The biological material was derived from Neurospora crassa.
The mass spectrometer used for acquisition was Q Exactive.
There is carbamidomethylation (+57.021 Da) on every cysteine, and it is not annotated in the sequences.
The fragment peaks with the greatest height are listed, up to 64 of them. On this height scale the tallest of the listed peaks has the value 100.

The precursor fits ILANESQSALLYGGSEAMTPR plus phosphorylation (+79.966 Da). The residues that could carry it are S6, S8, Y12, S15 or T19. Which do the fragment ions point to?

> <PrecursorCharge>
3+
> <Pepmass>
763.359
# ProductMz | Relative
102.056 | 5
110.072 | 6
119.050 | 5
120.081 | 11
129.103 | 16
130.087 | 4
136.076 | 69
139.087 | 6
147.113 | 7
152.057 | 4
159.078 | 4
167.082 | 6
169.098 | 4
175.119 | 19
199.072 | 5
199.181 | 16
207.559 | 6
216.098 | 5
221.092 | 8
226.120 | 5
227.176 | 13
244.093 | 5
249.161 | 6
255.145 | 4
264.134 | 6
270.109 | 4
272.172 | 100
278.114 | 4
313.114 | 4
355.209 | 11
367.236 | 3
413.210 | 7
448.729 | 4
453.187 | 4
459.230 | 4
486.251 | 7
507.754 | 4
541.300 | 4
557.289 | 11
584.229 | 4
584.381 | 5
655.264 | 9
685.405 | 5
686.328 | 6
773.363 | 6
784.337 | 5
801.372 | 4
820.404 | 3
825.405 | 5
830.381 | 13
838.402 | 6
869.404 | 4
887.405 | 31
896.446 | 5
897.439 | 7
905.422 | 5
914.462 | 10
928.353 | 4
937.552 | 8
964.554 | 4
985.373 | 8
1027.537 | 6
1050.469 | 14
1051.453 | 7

y3 at 453.187, y4 at 584.229 and y5 at 655.264 will fit T19 but will not fit S15. Compatible with y5 at 655.264, y8 at 928.353 and y9 at 985.373: T19. Not compatible: Y12. T19, not S8, is consistent with y5 at 655.264, b9 at 914.462 and y9 at 985.373. It sits on T19: ILANESQSALLYGGSEAMT(+79.97)PR.

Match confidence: 99%
Explained peaks:
102.056  immonium E
136.076  immonium Y
159.078  internal SA
175.119  y1
199.181  a2
216.098  internal SQ
221.092  internal YG
227.176  b2
244.093  internal NE
255.145  y2-NH3
272.172  y2
278.114  internal YGG
355.209  y3-H3PO4
453.187  y3
486.251  y4-H3PO4
541.300  b5
557.289  y5-H3PO4
584.229  y4
655.264  y5
686.328  y6-H3PO4
773.363  y7-H3PO4
825.405  b8-H2O
830.381  y8-H3PO4
887.405  y9-H3PO4
896.446  b9-H2O
897.439  b9-NH3
914.462  b9
928.353  y8
985.373  y9
1027.537  b10
1050.469  y10-H3PO4